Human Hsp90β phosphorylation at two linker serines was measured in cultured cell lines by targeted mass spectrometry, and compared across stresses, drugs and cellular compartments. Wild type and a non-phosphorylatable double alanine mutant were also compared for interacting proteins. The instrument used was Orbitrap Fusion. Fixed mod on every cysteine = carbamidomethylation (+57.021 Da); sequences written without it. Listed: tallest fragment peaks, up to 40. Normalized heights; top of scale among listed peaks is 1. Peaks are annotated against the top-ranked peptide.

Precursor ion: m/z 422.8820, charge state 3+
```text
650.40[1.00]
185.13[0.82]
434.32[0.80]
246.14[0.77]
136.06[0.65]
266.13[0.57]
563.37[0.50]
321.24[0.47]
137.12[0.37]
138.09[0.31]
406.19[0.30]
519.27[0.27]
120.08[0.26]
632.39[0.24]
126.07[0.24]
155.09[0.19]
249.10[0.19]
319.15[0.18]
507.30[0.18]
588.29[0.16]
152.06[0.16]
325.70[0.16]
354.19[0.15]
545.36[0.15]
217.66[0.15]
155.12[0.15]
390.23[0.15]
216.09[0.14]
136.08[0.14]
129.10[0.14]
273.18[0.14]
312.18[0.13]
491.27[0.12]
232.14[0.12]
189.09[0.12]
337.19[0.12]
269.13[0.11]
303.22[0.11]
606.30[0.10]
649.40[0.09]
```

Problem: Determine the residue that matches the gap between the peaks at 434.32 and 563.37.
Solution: The spacing comes out at 129.05. That corresponds to glutamate (E), residue mass 129.04.

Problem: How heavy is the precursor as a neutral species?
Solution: Evaluating 3 × (m/z − 1.00728) gives 1265.624 Da.

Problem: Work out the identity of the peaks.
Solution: 185.13 [y1 +R[+10.0083]] | 321.24 [y2 +K[+8.0142]] | 434.32 [y3 +L] | 217.66 [y3²⁺] | 563.37 [y4 +E] | 650.40 [y5 +S] | 325.70 [y5²⁺] | 266.13 [b2 +HQ] | 545.36 [y4-H2O] | 273.18 [y4-H2O²⁺] | 632.39 [y5-H2O] | 249.10 [b2-NH3] | 319.15 [b3-H2O] | 406.19 [b4-H3PO4] | 519.27 [b5-H3PO4] | 606.30 [b6-H3PO4] | 390.23 [p-H3PO4³⁺]

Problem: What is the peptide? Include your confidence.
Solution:
1) HQAS[+79.9663]ISELK[+8.0142]R[+10.0083]: secure